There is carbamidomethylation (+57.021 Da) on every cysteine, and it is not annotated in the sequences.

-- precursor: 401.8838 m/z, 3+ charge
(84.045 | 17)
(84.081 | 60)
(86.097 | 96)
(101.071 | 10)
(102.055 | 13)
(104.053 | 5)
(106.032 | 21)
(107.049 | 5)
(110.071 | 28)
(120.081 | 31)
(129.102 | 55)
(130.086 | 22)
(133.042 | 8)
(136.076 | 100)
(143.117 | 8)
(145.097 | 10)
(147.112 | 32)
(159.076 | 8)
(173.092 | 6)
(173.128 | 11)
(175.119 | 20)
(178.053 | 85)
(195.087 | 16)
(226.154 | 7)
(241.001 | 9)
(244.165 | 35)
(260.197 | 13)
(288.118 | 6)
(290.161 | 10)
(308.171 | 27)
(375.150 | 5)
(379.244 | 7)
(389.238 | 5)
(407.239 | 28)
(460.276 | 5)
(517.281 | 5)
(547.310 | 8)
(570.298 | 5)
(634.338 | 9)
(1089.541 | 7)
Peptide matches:
- HGLVYSSAELK (high, 99%)
Formula: C54H86N14O17; Precursor error: +0.0 ppm; Matched intensity: 67%; Bonds covered: 9 of 10; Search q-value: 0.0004; Precursor neutral mass: 1202.630 Da; Residues the ladder does not order: H1-G2
Annotation: y1+ = 147.112 | y2+ = 260.197 | y3+ = 389.238 | y4+ = 460.276 | y5+ = 547.310 | y6+ = 634.338 | b2+ = 195.087 | b3+ = 308.171 | b4+ = 407.239 | b5+ = 570.298 | y1-H2O+ = 129.102 | y1-NH3+ = 130.086 | b3-H2O+ = 290.161 | a4+ = 379.244 | int(SA) = 159.076 | int(SAE) = 288.118 | int(SSAE) = 375.150 | imm. E-H2O = 84.045 | imm. K-NH3 = 84.081 | imm. L/I = 86.097 | imm. E = 102.055 | imm. H = 110.071 | imm. Y = 136.076

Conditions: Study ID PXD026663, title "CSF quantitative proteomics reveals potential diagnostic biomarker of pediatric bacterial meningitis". Organism of origin: Homo sapiens. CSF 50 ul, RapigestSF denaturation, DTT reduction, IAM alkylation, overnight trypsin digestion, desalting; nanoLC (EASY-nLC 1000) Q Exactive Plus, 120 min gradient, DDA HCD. The digest was prepared with trypsin. Fragment m/z values are singly charged equivalents where a charge could be assigned, and as recorded otherwise.